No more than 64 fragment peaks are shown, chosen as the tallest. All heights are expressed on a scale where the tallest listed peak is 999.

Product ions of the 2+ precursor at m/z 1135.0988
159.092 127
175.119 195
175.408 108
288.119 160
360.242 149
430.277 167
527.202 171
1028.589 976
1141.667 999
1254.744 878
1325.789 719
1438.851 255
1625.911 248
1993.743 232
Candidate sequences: {"TEGWNGADLALLTNQAALAAIR": 0.90}
Precursor error: -1.4 ppm; Neutral mass: 2268.183 Da; Residues the ladder does not order: T1-G3, W4-L9, T13-L18, A19-I21
Fragment matches: {"159.092": "Imm-W", "175.119": "y1", "288.119": "b3", "430.277": "y4", "1028.589": "y10", "1141.667": "y11", "1254.744": "y12", "1325.789": "y13"}

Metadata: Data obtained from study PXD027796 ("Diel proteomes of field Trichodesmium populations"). Conditions of this sample: organism: Trichodesmium; material: colonies of mixed morphology; setting: open ocean surface, subtropical Atlantic; extract: SDS protein extract, tryptic digest. Proteolysis was carried out with trypsin. The experiment used Q Exactive HF as its mass spectrometer.